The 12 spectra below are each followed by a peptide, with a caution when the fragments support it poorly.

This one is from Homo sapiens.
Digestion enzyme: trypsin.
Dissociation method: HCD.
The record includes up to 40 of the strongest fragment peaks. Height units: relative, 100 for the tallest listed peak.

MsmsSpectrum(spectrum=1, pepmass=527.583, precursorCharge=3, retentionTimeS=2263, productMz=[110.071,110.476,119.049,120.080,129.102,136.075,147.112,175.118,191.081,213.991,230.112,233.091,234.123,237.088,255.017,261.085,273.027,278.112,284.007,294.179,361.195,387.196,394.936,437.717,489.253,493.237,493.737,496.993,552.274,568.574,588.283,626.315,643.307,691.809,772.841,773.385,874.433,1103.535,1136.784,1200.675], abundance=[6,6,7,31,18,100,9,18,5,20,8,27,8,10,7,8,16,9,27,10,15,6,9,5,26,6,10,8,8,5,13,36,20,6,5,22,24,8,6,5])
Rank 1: YNQATQTFHQWR selected as M+1
Confidence: 90%
Protein match: Protein enabled homolog (ENAH, Q8N8S7)
Species: Homo sapiens
Annotation: 110.071 (Imm-H) | 120.080 (Imm-F) | 136.075 (Imm-Y) | 175.118 (y1) | 230.112 (internal TQ) | 261.085 (b2-NH3) | 278.112 (b2) | 361.195 (y2) | 387.196 (y5++) | 437.717 (y6++) | 489.253 (y3) | 493.237 (y7-NH3++) | 493.737 (y7-NH3++ iso1) | 552.274 (y8++) | 626.315 (y4) | 643.307 (y10-NH3++) | 773.385 (y5) | 874.433 (y6) | 1103.535 (y8)

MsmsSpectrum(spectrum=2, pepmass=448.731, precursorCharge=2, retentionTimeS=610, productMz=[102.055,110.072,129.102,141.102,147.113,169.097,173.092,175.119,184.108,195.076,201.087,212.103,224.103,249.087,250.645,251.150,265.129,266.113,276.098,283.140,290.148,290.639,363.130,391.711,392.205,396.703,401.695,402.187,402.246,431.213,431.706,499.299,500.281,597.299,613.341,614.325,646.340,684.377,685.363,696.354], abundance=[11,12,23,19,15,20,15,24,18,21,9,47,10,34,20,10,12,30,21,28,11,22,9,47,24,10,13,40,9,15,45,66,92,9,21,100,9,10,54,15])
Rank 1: NPANPVQ(+0.98)R
Confidence: 75%
Lower-ranked matches: NPAN(+0.98)PVQR (20%)
Positional isomers that this scan does not fully resolve.
Annotation (first sequence): 141.102 (internal PA-CO) | 169.097 (internal PA) | 175.119 (y1) | 184.108 (a2) | 195.076 (b2-NH3) | 212.103 (b2) | 250.645 (y4++) | 265.129 (b3-H2O) | 266.113 (b3-NH3) | 283.140 (b3) | 391.711 (y7++) | 500.281 (y4) | 597.299 (y5-NH3) | 614.325 (y5) | 685.363 (y6)

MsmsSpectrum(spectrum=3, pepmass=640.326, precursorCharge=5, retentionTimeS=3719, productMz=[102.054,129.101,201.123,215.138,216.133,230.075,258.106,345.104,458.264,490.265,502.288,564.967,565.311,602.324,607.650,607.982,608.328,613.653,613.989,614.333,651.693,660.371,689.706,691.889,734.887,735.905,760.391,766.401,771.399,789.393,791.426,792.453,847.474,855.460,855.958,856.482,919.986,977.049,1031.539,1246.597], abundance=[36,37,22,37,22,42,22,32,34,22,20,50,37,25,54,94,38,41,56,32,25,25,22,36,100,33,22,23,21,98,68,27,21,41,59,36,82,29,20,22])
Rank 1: SKELTTEIDN(+0.98)NIEQISSYKSEITELRR
Confidence: 45%
Lower-ranked matches: SKELTTEIDNN(+0.98)IEQISSYKSEITELRR (35%); SKELTTEIDNNIEQISSYKSEITELRR selected as M+1 (10%)
Protein match: Keratin, type I cytoskeletal 10 (KRT10, P13645)
Species: Homo sapiens
Annotation (first sequence): 102.054 (Imm-E) | 216.133 (b2) | 345.104 (internal DN(+0.98)N) | 458.264 (b4) | 490.265 (y12+++) | 502.288 (y8++) | 613.653 (y15+++) | 613.989 (y15+++ iso1) | 734.887 (y12++) | 771.399 (b7-H2O) | 789.393 (b7) | 791.426 (y13++) | 855.460 (y14++) | 855.958 (y14++ iso1) | 919.986 (y15++) | 1246.597 (b11)

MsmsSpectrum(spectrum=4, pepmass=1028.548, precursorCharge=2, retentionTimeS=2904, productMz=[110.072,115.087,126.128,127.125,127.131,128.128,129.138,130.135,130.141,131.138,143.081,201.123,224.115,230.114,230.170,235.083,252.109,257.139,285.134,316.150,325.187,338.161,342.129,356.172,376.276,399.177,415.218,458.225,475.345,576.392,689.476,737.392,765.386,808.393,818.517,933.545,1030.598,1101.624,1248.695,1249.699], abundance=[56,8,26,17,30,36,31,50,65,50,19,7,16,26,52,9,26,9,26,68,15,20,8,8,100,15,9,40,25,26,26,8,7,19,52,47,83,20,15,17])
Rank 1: (+43.01)-VSLDVNHFAPDELTVKTK
Confidence: 90%
Protein match: Heat shock protein beta-1 (HSPB1, P04792)
Species: Homo sapiens
Annotation: 110.072 (Imm-H) | 115.087 (a1) | 143.081 (b1) | 230.114 (b2) | 316.150 (internal SLD) | 325.187 (b3-H2O) | 342.129 (internal PDE) | 356.172 (internal HFA) | 399.177 (internal NHF) | 415.218 (internal SLDV) | 458.225 (b4) | 808.393 (b7) | 1030.598 (y9) | 1101.624 (y10) | 1248.695 (y11) | 1249.699 (y11 iso1)

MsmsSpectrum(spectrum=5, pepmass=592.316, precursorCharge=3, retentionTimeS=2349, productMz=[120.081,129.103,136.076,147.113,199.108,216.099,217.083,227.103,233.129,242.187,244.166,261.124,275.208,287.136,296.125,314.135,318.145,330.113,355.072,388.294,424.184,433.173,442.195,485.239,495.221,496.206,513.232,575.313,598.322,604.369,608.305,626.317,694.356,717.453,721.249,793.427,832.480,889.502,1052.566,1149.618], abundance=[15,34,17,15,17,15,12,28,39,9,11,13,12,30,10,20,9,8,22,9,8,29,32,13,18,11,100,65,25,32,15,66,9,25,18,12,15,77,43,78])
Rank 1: PESQALPYGDISELKK
Confidence: 99%
Protein match: N-acetylgalactosaminyltransferase 7 (GALNT7, Q86SF2)
Species: Homo sapiens
Annotation: 129.103 (y1-H2O) | 136.076 (Imm-Y) | 147.113 (y1) | 199.108 (a2) | 216.099 (internal SQ) | 217.083 (internal ES) | 227.103 (b2) | 233.129 (internal PY-CO) | 242.187 (internal LK) | 261.124 (internal PY) | 275.208 (y2) | 287.136 (internal SQA) | 296.125 (b3-H2O) | 314.135 (b3) | 318.145 (internal PYG) | 388.294 (y3) | 424.184 (b4-H2O) | 433.173 (internal PYGD) | 442.195 (b4) | 485.239 (a5) | 495.221 (b5-H2O) | 496.206 (b5-NH3) | 513.232 (b5) | 575.313 (y10++) | 598.322 (a6) | 604.369 (y5) | 608.305 (b6-H2O) | 626.317 (b6) | 717.453 (y6) | 832.480 (y7) | 889.502 (y8) | 1052.566 (y9) | 1149.618 (y10)

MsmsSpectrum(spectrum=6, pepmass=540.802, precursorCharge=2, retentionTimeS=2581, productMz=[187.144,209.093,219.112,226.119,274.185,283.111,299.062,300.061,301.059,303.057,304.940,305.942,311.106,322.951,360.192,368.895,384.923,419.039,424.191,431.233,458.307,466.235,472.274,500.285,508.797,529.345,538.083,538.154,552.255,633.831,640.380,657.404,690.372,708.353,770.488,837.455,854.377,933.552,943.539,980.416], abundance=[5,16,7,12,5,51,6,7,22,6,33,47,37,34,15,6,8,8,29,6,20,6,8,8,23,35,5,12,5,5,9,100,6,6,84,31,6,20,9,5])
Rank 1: M(+15.99)YLQAAIVR
Confidence: 99%
Protein match: Cullin-2 (CUL2, Q13617)
Species: Homo sapiens
Annotation: 274.185 (y2) | 283.111 (a2) | 311.106 (b2) | 360.192 (b3-CH4SO) | 424.191 (b3) | 458.307 (y4) | 508.797 (prec-CH4SO++) | 529.345 (y5) | 640.380 (y6-NH3) | 657.404 (y6) | 770.488 (y7) | 933.552 (y8)

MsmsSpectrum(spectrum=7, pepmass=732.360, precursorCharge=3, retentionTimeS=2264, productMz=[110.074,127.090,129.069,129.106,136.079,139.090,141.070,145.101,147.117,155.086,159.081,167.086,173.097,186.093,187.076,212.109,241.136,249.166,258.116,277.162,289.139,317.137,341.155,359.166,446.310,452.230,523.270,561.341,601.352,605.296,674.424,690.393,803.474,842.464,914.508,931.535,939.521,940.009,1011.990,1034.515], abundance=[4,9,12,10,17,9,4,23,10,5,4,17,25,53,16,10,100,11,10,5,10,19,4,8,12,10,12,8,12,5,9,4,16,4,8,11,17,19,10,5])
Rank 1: GAGMPGQHGQITQQELDTVVK selected as M+1
Confidence: 20%
Lower-ranked matches: GAGMPGQHGQ(+0.98)ITQQELDTVVK (10%); GAGMPGQHGQITQQ(+0.98)ELDTVVK (10%); GAGMPGQHGQITQ(+0.98)QELDTVVK (10%)
Annotation (first sequence): none

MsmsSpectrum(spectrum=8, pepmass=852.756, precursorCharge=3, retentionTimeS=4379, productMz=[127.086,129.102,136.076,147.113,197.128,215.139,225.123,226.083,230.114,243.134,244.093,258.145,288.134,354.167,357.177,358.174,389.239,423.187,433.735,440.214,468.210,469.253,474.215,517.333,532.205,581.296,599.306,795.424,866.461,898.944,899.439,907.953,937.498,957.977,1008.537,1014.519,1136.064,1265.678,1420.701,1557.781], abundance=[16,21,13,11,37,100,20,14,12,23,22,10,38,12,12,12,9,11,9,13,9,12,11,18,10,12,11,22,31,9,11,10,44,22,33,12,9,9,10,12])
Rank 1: (+43.01)-EIENLTQQYEEKAAAYDKLEK
Confidence: 85%
Lower-ranked matches: EIENLTQQYEEK(+43.01)AAAYDKLEK (15%)
Positional isomers that this scan does not fully resolve.
Protein match: Myosin-11 (MYH11, P35749)
Species: Homo sapiens
Annotation (first sequence): 129.102 (y1-H2O) | 136.076 (Imm-Y) | 147.113 (y1) | 258.145 (a2) | 357.177 (internal IEN) | 358.174 (internal TQQ) | 389.239 (y3) | 433.735 (y7++) | 469.253 (y8++) | 517.333 (y4) | 795.424 (y6) | 866.461 (y7) | 898.944 (y15-NH3++) | 899.439 (y15-NH3++ iso1) | 937.498 (y8) | 957.977 (y16++) | 1008.537 (y9) | 1014.519 (y17++) | 1136.064 (y19++) | 1265.678 (y11) | 1557.781 (y13)

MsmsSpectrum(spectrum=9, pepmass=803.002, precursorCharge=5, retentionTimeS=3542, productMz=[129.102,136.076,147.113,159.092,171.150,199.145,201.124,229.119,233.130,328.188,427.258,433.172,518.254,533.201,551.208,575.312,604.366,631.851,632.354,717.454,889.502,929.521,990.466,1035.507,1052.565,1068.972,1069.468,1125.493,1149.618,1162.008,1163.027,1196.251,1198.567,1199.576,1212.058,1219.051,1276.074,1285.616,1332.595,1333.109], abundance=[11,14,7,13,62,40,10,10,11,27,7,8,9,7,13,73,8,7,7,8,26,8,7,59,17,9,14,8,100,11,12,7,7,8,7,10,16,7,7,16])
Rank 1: VVEVWWDEYKDYFYASRPESQALPYGDISELKK
Confidence: 90%
Protein match: N-acetylgalactosaminyltransferase 7 (GALNT7, Q86SF2)
Species: Homo sapiens
Annotation: 129.102 (y1-H2O) | 136.076 (Imm-Y) | 147.113 (y1) | 159.092 (Imm-W) | 171.150 (a2) | 199.145 (b2) | 201.124 (internal IS) | 229.119 (internal VE) | 328.188 (b3) | 427.258 (b4) | 433.172 (internal PYGD) | 575.312 (y10++) | 604.366 (y5) | 631.851 (y11++) | 632.354 (y11++ iso1) | 717.454 (y6) | 889.502 (y8) | 1052.565 (y9) | 1149.618 (y10)

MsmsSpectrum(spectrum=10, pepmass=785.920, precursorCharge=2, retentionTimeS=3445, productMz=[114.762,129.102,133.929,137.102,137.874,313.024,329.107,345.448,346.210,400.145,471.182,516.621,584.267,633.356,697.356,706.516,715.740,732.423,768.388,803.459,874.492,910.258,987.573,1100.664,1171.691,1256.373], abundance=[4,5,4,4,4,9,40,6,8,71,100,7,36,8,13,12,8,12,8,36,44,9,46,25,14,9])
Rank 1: (+42.01)-NDGAAILAAVSSIAQK
Confidence: 90%
Protein match: NADH-ubiquinone oxidoreductase 75 kDa subunit, mitochondrial (NDUFS1, P28331)
Species: Homo sapiens
Annotation: 129.102 (y1-H2O) | 329.107 (b3) | 346.210 (y3) | 400.145 (b4) | 471.182 (b5) | 584.267 (b6) | 633.356 (y6) | 697.356 (b7) | 732.423 (y7) | 768.388 (b8) | 803.459 (y8) | 874.492 (y9) | 987.573 (y10) | 1100.664 (y11) | 1171.691 (y12)

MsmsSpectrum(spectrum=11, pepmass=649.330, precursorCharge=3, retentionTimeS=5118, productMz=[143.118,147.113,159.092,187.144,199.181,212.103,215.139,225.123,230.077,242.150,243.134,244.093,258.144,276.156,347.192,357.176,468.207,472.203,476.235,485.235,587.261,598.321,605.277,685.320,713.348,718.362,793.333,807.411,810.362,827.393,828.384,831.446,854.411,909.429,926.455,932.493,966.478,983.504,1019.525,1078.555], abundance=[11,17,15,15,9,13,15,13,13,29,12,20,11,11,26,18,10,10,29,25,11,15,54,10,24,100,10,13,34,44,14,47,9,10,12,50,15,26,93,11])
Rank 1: LQNELDNVSTLLEEAEK selected as M+1
Confidence: 90%
Protein match: Myosin-10 (MYH10, P35580)
Species: Homo sapiens
Annotation: 147.113 (y1) | 187.144 (internal TL-CO) | 215.139 (internal TL) | 225.123 (b2-NH3) | 230.077 (internal DN) | 242.150 (b2) | 243.134 (internal EL) | 244.093 (internal NE) | 258.144 (y2-H2O) | 276.156 (y2) | 347.192 (y3) | 357.176 (internal NEL) | 468.207 (b4-NH3) | 472.203 (internal NELD) | 476.235 (y4) | 485.235 (b4) | 598.321 (b5) | 605.277 (y5) | 713.348 (b6) | 718.362 (y6) | 810.362 (b7-NH3) | 827.393 (b7) | 831.446 (y7) | 909.429 (b8-NH3) | 926.455 (b8) | 932.493 (y8) | 1019.525 (y9)

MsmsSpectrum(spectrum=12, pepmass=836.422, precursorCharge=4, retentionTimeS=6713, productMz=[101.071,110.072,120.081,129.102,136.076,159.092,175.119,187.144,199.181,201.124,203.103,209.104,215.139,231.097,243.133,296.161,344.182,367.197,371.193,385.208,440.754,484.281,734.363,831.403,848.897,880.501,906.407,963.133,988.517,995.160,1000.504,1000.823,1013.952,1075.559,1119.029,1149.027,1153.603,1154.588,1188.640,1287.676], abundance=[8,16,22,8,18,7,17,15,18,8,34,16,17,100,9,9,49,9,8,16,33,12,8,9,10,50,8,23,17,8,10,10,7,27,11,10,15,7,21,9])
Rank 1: TEIIGGVVVHTPISQN(+0.98)GGDGQEGSEPGSHTILR
Confidence: 90%
Protein match: Pleckstrin homology domain-containing family A member 2 (PLEKHA2, Q9HB19)
Species: Homo sapiens
Annotation: 101.071 (Imm-Q) | 110.072 (Imm-H) | 175.119 (y1) | 187.144 (internal TI-CO) | 201.124 (internal IS) | 203.103 (a2) | 215.139 (internal TI) | 231.097 (b2) | 243.133 (internal EI) | 344.182 (b3) | 385.208 (y11+++) | 440.754 (y8++) | 734.363 (y14++) | 848.897 (y17++) | 880.501 (y8) | 906.407 (y18++) | 1000.504 (y30+++) | 1013.952 (y20++) | 1119.029 (y22++) | 1153.603 (y11)